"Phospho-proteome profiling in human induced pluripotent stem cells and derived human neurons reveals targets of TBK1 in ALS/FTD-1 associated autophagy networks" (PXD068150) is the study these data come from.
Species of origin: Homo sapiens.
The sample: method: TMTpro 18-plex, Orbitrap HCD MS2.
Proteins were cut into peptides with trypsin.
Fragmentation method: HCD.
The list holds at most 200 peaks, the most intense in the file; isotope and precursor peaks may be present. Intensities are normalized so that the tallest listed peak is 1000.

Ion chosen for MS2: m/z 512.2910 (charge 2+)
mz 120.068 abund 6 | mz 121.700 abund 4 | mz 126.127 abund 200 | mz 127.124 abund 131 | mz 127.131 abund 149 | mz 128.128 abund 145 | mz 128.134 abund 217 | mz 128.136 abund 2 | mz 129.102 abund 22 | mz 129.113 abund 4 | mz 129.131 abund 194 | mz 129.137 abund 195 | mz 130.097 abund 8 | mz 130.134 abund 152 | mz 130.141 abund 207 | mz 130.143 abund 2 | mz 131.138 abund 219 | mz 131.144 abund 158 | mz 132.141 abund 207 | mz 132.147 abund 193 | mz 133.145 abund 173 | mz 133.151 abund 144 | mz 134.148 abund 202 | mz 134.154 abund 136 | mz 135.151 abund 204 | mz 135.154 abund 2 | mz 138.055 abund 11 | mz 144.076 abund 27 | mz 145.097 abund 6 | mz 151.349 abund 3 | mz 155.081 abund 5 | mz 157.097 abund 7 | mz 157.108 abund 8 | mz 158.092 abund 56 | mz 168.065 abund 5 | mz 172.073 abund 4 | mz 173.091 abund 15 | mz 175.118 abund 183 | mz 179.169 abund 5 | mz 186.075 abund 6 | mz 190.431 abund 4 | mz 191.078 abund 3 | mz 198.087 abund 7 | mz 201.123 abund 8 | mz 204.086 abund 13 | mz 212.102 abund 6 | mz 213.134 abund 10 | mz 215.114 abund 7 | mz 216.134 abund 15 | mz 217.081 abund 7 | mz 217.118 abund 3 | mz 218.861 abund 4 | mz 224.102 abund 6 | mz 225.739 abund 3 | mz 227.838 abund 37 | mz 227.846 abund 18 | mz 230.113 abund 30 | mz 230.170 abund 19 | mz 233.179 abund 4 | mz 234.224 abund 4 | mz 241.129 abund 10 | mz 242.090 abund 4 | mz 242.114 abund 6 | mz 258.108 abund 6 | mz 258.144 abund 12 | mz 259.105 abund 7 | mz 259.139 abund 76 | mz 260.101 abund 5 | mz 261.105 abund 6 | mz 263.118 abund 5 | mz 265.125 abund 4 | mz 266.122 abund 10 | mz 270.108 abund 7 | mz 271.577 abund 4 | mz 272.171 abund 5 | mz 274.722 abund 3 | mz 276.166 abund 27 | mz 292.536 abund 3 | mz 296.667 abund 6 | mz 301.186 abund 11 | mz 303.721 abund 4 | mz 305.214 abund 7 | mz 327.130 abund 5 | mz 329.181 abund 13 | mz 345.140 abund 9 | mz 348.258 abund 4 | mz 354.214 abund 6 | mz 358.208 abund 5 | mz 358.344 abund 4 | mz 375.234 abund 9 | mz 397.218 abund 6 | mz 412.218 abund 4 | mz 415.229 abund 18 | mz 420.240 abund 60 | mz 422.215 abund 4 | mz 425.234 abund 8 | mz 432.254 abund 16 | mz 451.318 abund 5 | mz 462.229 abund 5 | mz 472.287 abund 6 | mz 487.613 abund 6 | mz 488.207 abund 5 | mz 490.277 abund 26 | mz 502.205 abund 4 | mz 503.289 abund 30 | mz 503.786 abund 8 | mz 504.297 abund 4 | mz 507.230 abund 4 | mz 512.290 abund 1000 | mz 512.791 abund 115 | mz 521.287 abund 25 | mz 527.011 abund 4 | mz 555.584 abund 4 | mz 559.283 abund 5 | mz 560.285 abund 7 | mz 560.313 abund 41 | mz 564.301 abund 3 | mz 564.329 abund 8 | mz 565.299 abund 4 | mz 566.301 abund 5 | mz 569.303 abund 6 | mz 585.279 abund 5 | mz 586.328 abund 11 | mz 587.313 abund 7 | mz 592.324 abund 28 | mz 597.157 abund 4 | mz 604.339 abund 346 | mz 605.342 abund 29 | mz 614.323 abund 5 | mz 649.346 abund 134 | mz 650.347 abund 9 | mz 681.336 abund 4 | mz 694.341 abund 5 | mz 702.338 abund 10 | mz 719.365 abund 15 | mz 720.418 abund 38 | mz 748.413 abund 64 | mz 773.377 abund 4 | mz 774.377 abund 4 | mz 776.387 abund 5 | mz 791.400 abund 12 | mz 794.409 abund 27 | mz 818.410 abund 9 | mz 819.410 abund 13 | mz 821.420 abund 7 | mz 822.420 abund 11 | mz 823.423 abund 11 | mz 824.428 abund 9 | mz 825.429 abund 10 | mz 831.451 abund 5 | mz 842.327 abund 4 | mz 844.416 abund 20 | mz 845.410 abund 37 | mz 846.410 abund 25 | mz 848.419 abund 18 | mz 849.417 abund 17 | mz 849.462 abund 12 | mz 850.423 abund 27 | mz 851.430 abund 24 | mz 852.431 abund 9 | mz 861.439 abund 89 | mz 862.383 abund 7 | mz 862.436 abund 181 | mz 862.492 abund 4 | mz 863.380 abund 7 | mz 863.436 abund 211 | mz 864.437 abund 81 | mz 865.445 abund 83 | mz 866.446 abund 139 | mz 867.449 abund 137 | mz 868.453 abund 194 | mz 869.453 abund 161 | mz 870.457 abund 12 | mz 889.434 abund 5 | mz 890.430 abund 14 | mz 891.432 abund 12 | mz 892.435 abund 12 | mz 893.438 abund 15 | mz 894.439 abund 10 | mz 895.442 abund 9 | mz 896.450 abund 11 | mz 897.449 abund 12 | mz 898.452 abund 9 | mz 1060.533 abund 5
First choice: (+304.21)-DTAGVTR - 99%
Modifications: a TMTpro tag on the N-terminus; Formula: C36[13C]7H75N11[15N]2O15; Mass error: -0.7 ppm; Matched intensity: 70%; Protein match: Protein phosphatase 1 regulatory subunit 12A (PPP1R12A, O14974); Neutral mass: 1022.567 Da
Fragment matches:
tag reporter 126.13
tag reporter 127.12
tag reporter 127.13
tag reporter 128.13
tag reporter 128.13
tag reporter 128.14
imm. R 129.11
tag reporter 129.13
tag reporter 129.14
tag reporter 130.13
tag reporter 130.14
tag reporter 130.14
tag reporter 131.14
tag reporter 131.14
tag reporter 132.14
tag reporter 132.15
tag reporter 133.15
tag reporter 133.15
tag reporter 134.15
tag reporter 134.15
tag reporter 135.15
tag reporter 135.15
y1-H2O 157.11
y1-NH3 158.09
y1 175.12
int TAG-H2O 212.10
int TAG 230.11
int GVT 258.14
y2-NH3 259.14
y2 276.17
intact tag 305.21
int TAGV 329.18
y3-NH3 358.21
y3 375.23
y4-NH3 415.23
b1 420.24
y4 432.25
y5 503.29
y5 13C 504.30
parent 2+ 512.29
parent 2+ 13C 512.79
b2 521.29
a3 564.33
y6-H2O 586.33
y6-NH3 587.31
b3 592.32
y6 604.34
y6 13C 605.34
b4 649.35
b4 13C 650.35
a5 720.42
b5 748.41
b6-H2O 831.45
b6 849.46